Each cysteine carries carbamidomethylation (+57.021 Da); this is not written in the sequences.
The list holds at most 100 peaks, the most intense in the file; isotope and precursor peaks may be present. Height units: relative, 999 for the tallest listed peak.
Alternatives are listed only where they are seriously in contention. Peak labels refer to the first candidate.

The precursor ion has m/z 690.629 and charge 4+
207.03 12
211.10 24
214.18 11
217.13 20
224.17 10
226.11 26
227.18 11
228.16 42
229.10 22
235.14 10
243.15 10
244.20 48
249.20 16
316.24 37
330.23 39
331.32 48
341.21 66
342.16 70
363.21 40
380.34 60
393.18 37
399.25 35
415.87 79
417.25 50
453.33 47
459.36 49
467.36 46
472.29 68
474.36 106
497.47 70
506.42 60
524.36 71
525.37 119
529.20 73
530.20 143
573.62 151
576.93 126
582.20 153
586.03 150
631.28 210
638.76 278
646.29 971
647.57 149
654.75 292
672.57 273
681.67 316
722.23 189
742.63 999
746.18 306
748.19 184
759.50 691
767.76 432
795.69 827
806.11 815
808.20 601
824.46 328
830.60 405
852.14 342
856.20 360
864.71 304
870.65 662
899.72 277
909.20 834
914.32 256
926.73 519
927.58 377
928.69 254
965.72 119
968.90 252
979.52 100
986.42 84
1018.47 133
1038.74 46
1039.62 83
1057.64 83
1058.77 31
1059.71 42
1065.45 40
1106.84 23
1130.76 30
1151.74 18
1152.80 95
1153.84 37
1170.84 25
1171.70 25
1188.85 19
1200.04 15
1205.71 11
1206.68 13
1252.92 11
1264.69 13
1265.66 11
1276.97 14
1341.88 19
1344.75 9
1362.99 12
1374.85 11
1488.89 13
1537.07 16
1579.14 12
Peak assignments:
y_14++ 742.63
y_18+++ 646.29
b_16++ 909.20
b_14++ 795.69
y_7 759.50
y_21+++ 767.76
y_8 830.60
y_16++ 856.20
b_15++ 852.14
b_7 824.46
b_13++ 746.18
y_18++ 968.90
y_5 631.28
y_20+++ 722.23
b_10++ 582.20
y_11++ 586.03
y_4 530.20
y_19++ 1018.47
b_9++ 525.37
b_17++ 965.72
y_11-H2O 1152.80
y_10-H2O 1039.62
y_10 1057.64
y_8++ 415.87
y_9++ 472.29
y_7++ 380.34
y_3 417.25
b_3 331.32
b_20++ 1065.45
b_6++ 363.21
y_11-H2O isotope 1153.84
y_5++ 316.24
y_3-H2O 399.25
y_10 isotope 1058.77
y_11 1170.84
b_21-H2O++ 1106.84
Peptide candidates:
1) SGWEHKVPQNIDVVINLAGATLNKR, probability 99%
Modified residues: none; Chemical formula: C122H199N37O36; Explained intensity: 54%; Bonds covered: 17 of 24; Precursor neutral mass: 2758.487 Da

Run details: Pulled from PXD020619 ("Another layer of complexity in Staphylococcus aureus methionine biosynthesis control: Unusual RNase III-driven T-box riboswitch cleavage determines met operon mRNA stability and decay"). Sampled organism(s): Staphylococcus aureus subsp. aureus str. Newman. Proteins were digested with trypsin. The fragment scans are low resolution (about ±0.5 m/z).